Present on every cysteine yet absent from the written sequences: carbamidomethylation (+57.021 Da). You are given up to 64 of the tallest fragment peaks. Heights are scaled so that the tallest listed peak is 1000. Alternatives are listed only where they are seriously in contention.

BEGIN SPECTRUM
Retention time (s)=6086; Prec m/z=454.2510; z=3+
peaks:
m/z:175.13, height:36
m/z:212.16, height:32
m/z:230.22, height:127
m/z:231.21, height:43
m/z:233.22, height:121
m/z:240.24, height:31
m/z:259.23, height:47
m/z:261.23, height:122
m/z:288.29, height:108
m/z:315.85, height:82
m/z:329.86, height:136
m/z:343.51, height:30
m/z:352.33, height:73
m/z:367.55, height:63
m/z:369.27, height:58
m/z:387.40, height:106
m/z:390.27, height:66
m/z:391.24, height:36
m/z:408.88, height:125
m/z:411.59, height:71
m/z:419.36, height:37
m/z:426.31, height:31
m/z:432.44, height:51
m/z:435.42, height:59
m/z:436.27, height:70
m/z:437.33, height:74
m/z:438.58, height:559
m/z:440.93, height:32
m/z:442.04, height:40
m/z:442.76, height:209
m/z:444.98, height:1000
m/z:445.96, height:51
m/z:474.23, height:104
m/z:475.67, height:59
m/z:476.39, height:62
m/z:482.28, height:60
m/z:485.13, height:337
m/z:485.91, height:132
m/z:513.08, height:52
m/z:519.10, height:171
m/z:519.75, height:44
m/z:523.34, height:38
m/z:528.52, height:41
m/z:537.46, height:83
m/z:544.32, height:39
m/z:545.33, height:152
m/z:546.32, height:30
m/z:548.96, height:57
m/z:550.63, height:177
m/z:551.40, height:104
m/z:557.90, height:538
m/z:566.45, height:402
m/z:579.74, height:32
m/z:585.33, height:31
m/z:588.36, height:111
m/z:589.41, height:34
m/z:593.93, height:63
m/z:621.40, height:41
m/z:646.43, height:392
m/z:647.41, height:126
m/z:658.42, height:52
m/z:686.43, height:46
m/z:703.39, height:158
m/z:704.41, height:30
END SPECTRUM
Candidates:
1. TKPAFLDNWLR (confident, 99%)
PTMs: none
Calculated monoisotopic mass: 1359.7299 Da
Precursor error: +0.9 ppm
Matched intensity: 26%
Bond coverage: 8 of 10
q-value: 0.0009
Precursor neutral mass: 1359.731 Da
Fragment annotation: 175.13 y1+ +R, 288.29 y2+ +L, 474.23 y3+ +W, 588.36 y4+ +N, 703.39 y5+ +D, 352.33 y5++, 408.88 y6++ +L, 482.28 y7++ +F, 566.45 y9++ +PA, 230.22 b2+ +TK, 545.33 b5+ +PAF, 658.42 b6+ +L, 329.86 b6++, 387.40 b7++ +D, 537.46 b9++ +NW, 212.16 b2-H2O+, 546.32 b5+ isotope, 589.41 y4+ isotope, 704.41 y5+ isotope

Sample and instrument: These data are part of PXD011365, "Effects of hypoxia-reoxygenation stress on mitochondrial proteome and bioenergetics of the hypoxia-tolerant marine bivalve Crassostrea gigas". The analysed material came from Magallana gigas. The sample: material: gill mitochondria; extract: phosphoprotein-enriched mitochondrial proteins. Proteins were digested with trypsin. MS/MS fragmentation: CID. Fragment tolerance: 0.5 m/z.